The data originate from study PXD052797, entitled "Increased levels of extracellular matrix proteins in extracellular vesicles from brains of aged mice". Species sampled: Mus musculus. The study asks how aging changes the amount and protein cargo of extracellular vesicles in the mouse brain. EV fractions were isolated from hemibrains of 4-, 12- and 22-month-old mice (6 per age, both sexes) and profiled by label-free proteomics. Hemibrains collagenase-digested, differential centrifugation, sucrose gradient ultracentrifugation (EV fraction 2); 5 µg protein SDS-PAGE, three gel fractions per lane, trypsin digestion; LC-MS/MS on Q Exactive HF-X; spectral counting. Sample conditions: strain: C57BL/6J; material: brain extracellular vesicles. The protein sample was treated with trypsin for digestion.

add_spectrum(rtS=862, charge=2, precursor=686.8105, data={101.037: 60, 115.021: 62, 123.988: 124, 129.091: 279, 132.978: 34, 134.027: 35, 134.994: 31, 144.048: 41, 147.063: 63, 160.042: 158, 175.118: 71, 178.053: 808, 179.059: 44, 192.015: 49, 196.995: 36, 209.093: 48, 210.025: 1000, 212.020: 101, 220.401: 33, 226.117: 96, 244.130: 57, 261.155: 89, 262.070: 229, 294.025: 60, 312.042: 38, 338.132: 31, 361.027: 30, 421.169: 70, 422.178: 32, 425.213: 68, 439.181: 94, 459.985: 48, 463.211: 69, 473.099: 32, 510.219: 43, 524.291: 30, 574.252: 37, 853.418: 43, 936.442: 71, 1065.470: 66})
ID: DKEM[+15.9949]NSQVYSR [high]
Chemical formula: C55H89N17O22S | Theoretical neutral mass: 1371.6089 Da | Precursor error: -1.8 ppm | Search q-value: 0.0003 | Protein match: Probable phospholipid-transporting ATPase IIA (Atp9a, O70228) | Measured neutral mass: 1371.606 Da
Annotated peaks: 175.118 [y1], 226.117 [b2-18], 244.130 [b2], 425.213 [y3], 524.291 [y4], 853.418 [y7]